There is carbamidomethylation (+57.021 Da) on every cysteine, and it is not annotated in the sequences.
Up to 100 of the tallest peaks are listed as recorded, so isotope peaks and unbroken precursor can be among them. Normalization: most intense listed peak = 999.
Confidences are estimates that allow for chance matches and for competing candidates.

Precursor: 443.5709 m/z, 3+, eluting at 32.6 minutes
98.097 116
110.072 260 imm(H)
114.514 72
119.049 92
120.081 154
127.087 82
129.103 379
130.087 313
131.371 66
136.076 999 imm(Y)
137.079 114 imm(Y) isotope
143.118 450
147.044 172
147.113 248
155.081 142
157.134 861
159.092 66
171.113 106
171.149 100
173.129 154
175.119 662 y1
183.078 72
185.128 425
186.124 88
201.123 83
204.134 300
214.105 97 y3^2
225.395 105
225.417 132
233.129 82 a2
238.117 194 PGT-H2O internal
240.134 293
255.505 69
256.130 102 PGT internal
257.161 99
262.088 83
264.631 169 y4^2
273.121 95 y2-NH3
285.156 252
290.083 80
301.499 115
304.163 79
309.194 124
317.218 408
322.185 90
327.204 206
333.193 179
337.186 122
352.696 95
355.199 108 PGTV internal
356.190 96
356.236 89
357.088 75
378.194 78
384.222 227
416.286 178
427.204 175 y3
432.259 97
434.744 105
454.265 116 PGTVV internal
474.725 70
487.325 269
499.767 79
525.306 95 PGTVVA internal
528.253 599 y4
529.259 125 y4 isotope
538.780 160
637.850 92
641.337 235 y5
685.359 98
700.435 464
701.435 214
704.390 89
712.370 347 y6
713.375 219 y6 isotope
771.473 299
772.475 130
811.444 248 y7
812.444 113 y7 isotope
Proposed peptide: YPGTVVAITHDR (99%)
Elemental formula: C59H93N17O18
Calculated monoisotopic mass: 1327.6884 Da
Intensity explained: 34%
Bond coverage: 6 of 11
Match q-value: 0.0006
Residues whose order the peaks leave open: Y1-V5, H10-D11

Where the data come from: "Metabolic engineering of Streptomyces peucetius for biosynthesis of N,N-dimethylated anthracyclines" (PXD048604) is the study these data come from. Sample species: Streptomyces peucetius subsp. caesius. Digested with trypsin. Instrument: Q Exactive HF, HCD.